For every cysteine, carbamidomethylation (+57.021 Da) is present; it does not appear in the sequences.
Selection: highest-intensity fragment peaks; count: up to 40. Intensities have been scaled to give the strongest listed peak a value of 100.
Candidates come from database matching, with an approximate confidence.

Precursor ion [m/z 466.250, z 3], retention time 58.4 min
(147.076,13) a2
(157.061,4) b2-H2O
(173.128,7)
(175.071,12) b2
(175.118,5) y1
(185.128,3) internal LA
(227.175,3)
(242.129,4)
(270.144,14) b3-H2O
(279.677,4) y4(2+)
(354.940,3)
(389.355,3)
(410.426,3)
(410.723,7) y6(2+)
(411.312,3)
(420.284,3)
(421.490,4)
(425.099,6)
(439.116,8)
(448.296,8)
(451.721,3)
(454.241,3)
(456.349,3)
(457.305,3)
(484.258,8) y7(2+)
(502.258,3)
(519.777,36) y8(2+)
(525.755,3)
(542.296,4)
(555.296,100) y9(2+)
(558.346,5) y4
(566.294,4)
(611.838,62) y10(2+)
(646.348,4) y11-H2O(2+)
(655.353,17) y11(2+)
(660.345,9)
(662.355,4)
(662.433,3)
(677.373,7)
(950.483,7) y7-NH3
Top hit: SSLAAFFDLNRR 0.99
Modifications: none
Molecular formula: C62H97N19O18
Calculated mass: 1395.7259 Da
Share of listed intensity explained: 74%
Bond coverage: 8 of 11
Neutral mass: 1395.728 Da

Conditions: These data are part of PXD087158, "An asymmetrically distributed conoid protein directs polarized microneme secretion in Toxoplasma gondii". Source species: Toxoplasma gondii ME49. Sample conditions: extract: streptavidin enrichment of biotinylated proteins, in-gel tryptic digest. The digesting enzyme was trypsin.